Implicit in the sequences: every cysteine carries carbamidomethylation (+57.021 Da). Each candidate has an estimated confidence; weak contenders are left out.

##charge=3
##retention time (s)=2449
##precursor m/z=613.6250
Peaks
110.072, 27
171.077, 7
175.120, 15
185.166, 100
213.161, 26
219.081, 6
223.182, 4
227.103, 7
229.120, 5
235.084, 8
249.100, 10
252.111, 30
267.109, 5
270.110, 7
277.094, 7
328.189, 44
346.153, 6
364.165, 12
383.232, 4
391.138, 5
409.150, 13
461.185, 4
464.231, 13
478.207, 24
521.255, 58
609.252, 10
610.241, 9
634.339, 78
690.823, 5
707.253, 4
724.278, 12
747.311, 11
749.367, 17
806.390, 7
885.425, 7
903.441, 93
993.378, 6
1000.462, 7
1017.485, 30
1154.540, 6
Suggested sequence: VIDMPEHNPGN[Deamidated]LGGTMR (confidence 0.99)
PTMs: deamidation on N11
Formula: C76H123N23O26S2
Precursor error: +4.4 ppm
Backbone bonds with an ion: 12 of 16
Species: Homo sapiens
Observed mass: 1837.853 Da
Peak assignments: 175.120: y1+, 464.231: y4+, 521.255: y5+, 634.339: y6+, 749.367: y7+, 806.390: y8+, 903.441: y9+, 1017.485: y10+, 1154.540: y11+, 690.823: y13++, 213.161: b2+, 328.189: b3+, 885.425: y9-H2O+, 1000.462: y10-NH3+, 185.166: a2+, 227.103: PE internal, 229.120: ID internal, 249.100: EH-H2O internal, 252.111: HN internal, 267.109: EH internal, 270.110: PGN[Deamidated] internal, 346.153: PEH-H2O internal, 364.165: PEH internal, 478.207: PEHN internal, 110.072: imm(H)

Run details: The sample material stems from Homo sapiens. Ion dissociation was performed by HCD.